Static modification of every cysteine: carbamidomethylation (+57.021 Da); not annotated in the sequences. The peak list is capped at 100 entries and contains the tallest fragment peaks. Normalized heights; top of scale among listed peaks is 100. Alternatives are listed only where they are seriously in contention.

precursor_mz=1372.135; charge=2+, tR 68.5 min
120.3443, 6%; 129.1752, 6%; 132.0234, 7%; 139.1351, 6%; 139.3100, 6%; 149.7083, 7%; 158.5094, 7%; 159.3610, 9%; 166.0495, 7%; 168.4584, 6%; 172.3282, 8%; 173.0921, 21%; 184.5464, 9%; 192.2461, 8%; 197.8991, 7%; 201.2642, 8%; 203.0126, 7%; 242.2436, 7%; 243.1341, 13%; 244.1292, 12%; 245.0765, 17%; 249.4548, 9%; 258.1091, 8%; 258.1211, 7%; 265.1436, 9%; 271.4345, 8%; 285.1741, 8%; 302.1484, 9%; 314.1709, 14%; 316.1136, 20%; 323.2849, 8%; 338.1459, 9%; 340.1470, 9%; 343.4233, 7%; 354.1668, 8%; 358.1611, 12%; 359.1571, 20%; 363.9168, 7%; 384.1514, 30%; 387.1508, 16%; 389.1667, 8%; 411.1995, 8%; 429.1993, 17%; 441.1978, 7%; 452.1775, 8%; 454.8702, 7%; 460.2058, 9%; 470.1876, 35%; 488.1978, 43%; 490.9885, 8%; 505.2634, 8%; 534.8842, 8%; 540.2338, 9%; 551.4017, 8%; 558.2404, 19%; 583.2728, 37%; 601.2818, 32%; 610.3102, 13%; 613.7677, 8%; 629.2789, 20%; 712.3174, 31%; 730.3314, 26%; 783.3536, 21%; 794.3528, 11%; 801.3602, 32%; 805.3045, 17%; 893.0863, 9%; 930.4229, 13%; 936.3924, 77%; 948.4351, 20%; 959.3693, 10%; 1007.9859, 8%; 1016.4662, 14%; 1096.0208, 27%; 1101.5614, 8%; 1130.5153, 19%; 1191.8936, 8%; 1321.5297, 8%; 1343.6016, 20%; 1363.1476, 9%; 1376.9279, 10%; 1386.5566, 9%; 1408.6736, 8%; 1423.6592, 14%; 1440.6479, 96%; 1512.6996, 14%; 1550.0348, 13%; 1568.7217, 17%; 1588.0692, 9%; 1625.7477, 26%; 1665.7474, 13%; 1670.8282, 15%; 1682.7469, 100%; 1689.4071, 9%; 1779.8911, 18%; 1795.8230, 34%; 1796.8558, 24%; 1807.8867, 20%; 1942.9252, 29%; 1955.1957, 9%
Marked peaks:
- y9, 936.3924
- y13, 1343.6016
- y14, 1440.6479
- y16, 1568.7217
- y17, 1625.7477
- y18, 1682.7469
- y19, 1795.8230
- y20, 1942.9252
- b2, 173.0921
- b3, 244.1292
- b4, 359.1571
- b5, 488.1978
- b6, 601.2818
- b7, 730.3314
- b8, 801.3602
- b9, 948.4351
- b18, 1670.8282
- b19, 1807.8867
- b24^2, 1096.0208
- y2-H2O, 243.1341
- y18-NH3, 1665.7474
- b5-H2O, 470.1876
- b6-H2O, 583.2728
- b7-H2O, 712.3174
- b8-H2O, 783.3536
- b9-H2O, 930.4229
- a5, 460.2058
- a19, 1779.8911
- p-H2O^2, 1363.1476
- int(DE), 245.0765
- int(AAD), 258.1091
- int(LEA), 314.1709
- int(ADE), 316.1136
- int(DEL), 358.1611
- int(PGGGD), 384.1514
- int(AADE), 387.1508
- int(ADEL), 429.1993
- int(PGGRH), 505.2634
Best match: TAADELEAFLGGGAPGGRHPGGGDYEEL, probability 99%
Molecular formula: C118H175N33O43
Bond coverage: 16 of 27
Protein match: Rab-like protein 6 (RABL6, Q3YEC7)
Measured neutral mass: 2742.255 Da
Stretches of unproven order: T1-A2, G13-A14, G16-R18, P20-D24, Y25-L28

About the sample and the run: The biological material was derived from Homo sapiens. Conditions of this sample: clinical group: histologically normal; time: fetal; material: ovary; extract: basic reversed-phase peptide fractionation; method: basic reversed-phase fractionation, LTQ Orbitrap Elite; fraction: 11. Method used for fragmentation: HCD.